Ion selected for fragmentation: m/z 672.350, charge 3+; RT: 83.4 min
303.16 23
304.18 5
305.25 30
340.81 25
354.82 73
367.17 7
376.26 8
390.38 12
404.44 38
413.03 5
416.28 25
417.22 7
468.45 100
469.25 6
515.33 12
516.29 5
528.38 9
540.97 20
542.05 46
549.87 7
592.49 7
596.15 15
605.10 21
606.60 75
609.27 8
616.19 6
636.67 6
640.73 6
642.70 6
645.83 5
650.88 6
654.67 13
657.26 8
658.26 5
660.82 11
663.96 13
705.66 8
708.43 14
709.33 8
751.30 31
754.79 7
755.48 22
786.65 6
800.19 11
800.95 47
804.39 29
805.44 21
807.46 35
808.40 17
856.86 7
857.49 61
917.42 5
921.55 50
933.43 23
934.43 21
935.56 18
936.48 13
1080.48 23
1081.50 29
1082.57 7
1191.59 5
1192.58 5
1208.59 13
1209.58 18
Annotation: 303.16 [y2 +QR], 416.28 [y3 +L], 515.33 [y4 +V], 804.39 [y6 +EC[Carbamidomethyl]], 933.43 [y7 +E], 1080.48 [y8 +F], 540.97 [y8++], 1208.59 [y9 +Q], 605.10 [y9++], 654.67 [y10++ +V], 367.17 [b1 +[TMT6plex]-H], 609.27 [b3 +QN], 305.25 [b3++], 708.43 [b4 +V], 354.82 [b4++], 807.46 [b5 +V], 404.44 [b5++], 468.45 [b6++ +Q], 542.05 [b7++ +F], 606.60 [b8++ +E], 751.30 [b10++ +EC[Carbamidomethyl]], 800.19 [b11++ +V], 856.86 [b12++ +L], 657.26 [y5-H2O], 1191.59 [y9-NH3], 917.42 [b6-H2O], 417.22 [y3 13C], 516.29 [y4 13C], 709.33 [b4 13C], 808.40 [b5 13C], 1192.58 [y9-NH3 13C]
ID: [TMT6plex]-HQNVVQFEEC[Carbamidomethyl]VLQR
Probability: 0.99
Other contenders: none
Modified residues: a TMT 6/10/11-plex tag on the N-terminus and carbamidomethylation on C10
Chemical formula: C84[13C]4H140N25[15N]O26S
Calculated mass: 2014.0257 Da
Share of listed intensity explained: 60%
Cleavages seen: 10 of 13
Species: Homo sapiens
Precursor neutral mass: 2014.028 Da
Order not fixed by the main ion series: Q2-N3, E9-C10, Q13-R14

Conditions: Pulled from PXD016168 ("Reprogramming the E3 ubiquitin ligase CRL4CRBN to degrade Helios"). Species of origin: Homo sapiens. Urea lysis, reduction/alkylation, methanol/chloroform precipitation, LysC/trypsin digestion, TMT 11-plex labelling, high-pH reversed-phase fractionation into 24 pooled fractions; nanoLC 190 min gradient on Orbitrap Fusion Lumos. Enzyme used for proteolysis: trypsin. The spectra come from Orbitrap Fusion Lumos, and fragmentation was by CID. MS2 resolution: low (0.5 m/z tolerance).